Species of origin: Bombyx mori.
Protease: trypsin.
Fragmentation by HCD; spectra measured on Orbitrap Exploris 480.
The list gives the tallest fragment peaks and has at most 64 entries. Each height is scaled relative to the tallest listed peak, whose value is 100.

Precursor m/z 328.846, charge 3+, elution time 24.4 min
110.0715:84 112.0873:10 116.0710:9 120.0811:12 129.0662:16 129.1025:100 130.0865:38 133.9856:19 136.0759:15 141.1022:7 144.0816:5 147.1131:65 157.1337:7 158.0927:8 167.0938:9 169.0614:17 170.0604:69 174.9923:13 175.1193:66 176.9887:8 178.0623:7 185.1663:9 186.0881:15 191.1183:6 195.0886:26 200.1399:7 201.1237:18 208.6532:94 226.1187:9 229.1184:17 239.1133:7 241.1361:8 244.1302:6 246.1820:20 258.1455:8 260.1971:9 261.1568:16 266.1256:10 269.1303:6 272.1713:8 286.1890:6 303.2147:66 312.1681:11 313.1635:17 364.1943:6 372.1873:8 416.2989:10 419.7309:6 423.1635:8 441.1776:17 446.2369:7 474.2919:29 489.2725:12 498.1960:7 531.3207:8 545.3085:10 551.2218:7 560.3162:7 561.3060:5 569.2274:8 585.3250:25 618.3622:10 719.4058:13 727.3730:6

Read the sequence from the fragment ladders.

The precursor ion at m/z 328.846 carries charge 3+, so its neutral mass is 983.516 Da.

Series: y; read from: C-terminus; start: water plus a proton (19.018):
y1 175.1193: +156.1015 = R
y2 303.2147: +128.0954 = K
y3 416.2989: +113.0842 = L/I
y4 531.3207: +115.0218 = D
y5 618.3622: +87.0415 = S
y6 719.4058: +101.0436 = T
Difference between MH+ and the last y ion: 265.12 = possibly H + Q

Take a proton (1.007) as the start and read the b series from the N-terminus:
b 129.0662: +128.0589 = possibly Q, or A + G
b 266.1256: +137.0594 = H
b 569.2274: +303.1018 = an unread stretch
Interval from the last b ion to the full peptide (MH+ less H2O): 397.29 = an unread stretch

So far the sequence reads {128.0589}HTSDLKR, with masses in place of the unread parts. Any L could be I.

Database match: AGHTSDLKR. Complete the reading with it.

- AG: calculated 128.059, observed 128.0589
Calculated mass 983.515 Da; observed 983.516 Da.

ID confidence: 99%
Annotation:
ion	m/z
y(3)++	208.6532
H immonium	110.0715
y(1)	175.1193
y(2)	303.2147
b(2)	129.0662
y(6)	719.4058
R-NH3 immonium	112.0873
y(3)	416.2989
y(5)	618.3622
b(3)	266.1256
y(1)-NH3	158.0927
b(6)	569.2274
y(4)	531.3207
b(6)-H2O	551.2218
y(3)-NH3++	200.1399
y(7)-H2O++	419.7309
y(2)-NH3	286.1890